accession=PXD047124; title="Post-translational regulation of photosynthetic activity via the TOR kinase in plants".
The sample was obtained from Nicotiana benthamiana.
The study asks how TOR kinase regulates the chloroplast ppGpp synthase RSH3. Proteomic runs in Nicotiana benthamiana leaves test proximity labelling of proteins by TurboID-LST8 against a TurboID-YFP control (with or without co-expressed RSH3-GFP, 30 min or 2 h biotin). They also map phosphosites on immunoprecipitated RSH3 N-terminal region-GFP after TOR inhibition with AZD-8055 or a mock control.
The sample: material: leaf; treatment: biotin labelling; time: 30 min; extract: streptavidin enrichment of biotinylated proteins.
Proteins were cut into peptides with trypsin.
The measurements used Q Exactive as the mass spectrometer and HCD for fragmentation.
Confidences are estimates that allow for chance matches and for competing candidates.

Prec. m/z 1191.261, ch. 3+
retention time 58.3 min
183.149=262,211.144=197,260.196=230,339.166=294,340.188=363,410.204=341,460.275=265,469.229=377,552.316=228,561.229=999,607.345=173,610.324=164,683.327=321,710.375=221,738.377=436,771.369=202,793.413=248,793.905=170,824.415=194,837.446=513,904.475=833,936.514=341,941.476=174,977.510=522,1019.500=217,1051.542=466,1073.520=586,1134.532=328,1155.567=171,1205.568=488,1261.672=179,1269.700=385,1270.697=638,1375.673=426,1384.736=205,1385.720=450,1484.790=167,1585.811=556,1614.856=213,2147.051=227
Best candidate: [Carbamidomethyl]-VAGGPLGEVTDPLYPGGSFDPLGLADDPEAFAELK (doubtful)
Matched peaks: int(PL-28) = 183.149, int(PL) = 211.144, y2 = 260.196, y4 = 460.275, b6 = 552.316, int(PGGSFD) = 561.229, y5 = 607.345, b8 = 738.377, y15^2 = 793.413, b9 = 837.446, y8 = 904.475, y9 = 1019.500, y21^2 = 1073.520, y10 = 1134.532, y11 = 1205.568, y13 = 1375.673, y15 = 1585.811